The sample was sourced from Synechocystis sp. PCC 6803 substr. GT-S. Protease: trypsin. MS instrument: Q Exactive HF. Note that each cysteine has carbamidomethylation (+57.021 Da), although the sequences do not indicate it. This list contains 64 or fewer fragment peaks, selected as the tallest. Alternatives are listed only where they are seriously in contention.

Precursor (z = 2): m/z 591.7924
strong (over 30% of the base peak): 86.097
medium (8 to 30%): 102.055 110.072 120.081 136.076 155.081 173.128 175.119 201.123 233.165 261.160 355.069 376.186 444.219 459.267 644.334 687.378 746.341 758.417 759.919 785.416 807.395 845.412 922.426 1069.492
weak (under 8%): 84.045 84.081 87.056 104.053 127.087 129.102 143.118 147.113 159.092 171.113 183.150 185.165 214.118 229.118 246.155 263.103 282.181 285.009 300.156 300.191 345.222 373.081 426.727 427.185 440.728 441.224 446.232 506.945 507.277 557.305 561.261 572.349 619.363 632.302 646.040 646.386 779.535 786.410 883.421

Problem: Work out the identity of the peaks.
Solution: 175.119 y1 +R, 444.219 y4 +PGD, 557.305 y5 +L, 644.334 y6 +S, 807.395 y7 +Y, 922.426 y8 +D, 1069.492 y9 +F, 261.160 b2 +LF, 376.186 b3 +D, 233.165 a2, 127.087 internal-PG-28, 155.081 internal-PG, 173.128 internal-SL-28, 201.123 internal-SL, 263.103 internal-FD, 86.097 Imm-L/I, 120.081 Imm-F, 136.076 Imm-Y

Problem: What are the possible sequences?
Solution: LFDYSLPGDR
Match confidence: 99%